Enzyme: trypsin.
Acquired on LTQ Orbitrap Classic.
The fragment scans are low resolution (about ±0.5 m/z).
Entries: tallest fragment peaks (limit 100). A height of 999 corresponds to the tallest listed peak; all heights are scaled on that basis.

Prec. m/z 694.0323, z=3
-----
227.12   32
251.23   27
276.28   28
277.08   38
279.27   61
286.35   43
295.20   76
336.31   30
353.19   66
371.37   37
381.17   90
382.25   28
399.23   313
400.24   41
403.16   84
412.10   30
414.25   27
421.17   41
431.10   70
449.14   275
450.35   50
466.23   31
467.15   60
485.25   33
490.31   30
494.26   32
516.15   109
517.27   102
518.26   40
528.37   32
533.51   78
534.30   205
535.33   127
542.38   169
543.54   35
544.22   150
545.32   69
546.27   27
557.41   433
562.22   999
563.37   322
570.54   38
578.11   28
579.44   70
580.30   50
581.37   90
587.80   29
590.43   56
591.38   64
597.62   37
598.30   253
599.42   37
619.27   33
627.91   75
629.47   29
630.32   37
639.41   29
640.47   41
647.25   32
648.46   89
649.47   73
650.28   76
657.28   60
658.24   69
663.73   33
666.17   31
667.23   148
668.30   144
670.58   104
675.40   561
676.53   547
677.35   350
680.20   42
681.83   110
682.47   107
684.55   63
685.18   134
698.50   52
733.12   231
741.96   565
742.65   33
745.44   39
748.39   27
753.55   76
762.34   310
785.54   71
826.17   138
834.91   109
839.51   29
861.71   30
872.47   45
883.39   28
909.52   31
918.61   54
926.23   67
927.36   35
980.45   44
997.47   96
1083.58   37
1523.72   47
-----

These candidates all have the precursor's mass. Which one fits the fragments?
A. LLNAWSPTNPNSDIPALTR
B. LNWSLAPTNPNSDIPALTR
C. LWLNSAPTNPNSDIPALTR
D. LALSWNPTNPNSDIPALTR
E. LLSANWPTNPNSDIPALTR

Answer A: LLNAWSPTNPNSDIPALTR. Matching b and y ions: 21 for A, 18 for B, 17 for C, 16 for D and 18 for E.

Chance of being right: 99%
Peaks accounted for: 227.12 [b(2)], 276.28 [y(2)], 542.38 [y(10)++], 557.41 [y(5)], 581.37 [b(5)-NH3], 598.30 [b(5)], 648.46 [b(12)++], 667.23 [b(6)-H2O], 670.58 [y(6)], 685.18 [b(6)], 698.50 [y(13)++], 733.12 [y(14)-H2O++], 741.96 [y(14)++], 762.34 [b(14)++], 785.54 [y(7)], 826.17 [y(15)-H2O++], 834.91 [y(15)++], 872.47 [y(8)], 883.39 [b(8)], 997.47 [b(9)], 1083.58 [y(10)], 1523.72 [b(14)]